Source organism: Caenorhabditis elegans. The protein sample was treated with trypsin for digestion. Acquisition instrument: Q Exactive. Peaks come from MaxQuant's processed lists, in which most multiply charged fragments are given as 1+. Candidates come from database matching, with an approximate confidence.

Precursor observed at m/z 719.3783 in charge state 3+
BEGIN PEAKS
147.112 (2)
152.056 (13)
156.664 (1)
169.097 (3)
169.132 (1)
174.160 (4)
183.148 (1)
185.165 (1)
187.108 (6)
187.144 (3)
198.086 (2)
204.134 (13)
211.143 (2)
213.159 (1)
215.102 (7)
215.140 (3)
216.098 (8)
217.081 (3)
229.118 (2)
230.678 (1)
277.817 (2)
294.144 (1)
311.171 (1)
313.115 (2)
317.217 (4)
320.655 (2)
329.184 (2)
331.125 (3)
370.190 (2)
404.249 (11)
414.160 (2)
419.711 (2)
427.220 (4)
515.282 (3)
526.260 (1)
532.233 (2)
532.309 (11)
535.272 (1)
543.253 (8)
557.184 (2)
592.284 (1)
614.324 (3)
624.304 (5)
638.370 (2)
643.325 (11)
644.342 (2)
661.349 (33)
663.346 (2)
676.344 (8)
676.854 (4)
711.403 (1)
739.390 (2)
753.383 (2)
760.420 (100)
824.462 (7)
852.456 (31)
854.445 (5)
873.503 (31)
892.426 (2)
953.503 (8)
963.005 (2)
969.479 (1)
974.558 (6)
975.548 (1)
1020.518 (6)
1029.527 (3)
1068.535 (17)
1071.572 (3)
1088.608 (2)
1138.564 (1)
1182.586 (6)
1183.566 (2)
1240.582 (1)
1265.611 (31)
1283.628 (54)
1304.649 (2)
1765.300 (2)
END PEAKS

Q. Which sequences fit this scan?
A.
1. VDGN[Deamidated]RVPITDNTIVEQSLGK, fairly confident

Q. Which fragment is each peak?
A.
147.112 → y1
183.148 → internal PI-28
185.165 → internal IV-28
187.108 → a2
187.144 → internal IT-28
198.086 → internal NT-18
204.134 → y2
211.143 → internal PI
213.159 → internal IV
215.102 → b2
215.140 → internal IT
216.098 → internal NT
217.081 → internal TD
229.118 → internal VE
311.171 → internal NTI-18
313.115 → internal TDN-18
317.217 → y3
329.184 → internal NTI
331.125 → internal TDN
370.190 → b7^2+
404.249 → y4
427.220 → internal PITD
515.282 → y5-17
526.260 → b10-17^2+
532.309 → y5
543.253 → b5
624.304 → b6-18
661.349 → y6
739.390 → b14-18^2+
760.420 → y7
824.462 → a8
852.456 → b8
873.503 → y8
953.503 → b9
963.005 → y18-17^2+
974.558 → y9
1020.518 → y19-17^2+
1068.535 → b10
1071.572 → y10-17
1088.608 → y10
1182.586 → b11
1265.611 → b12-18
1283.628 → b12
1304.649 → y12

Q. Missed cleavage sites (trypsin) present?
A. The sequence shows 1: after R5.

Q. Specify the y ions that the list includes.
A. y1, y2, y3, y4, y5, y6, y7, y8, y9, y10 and y12.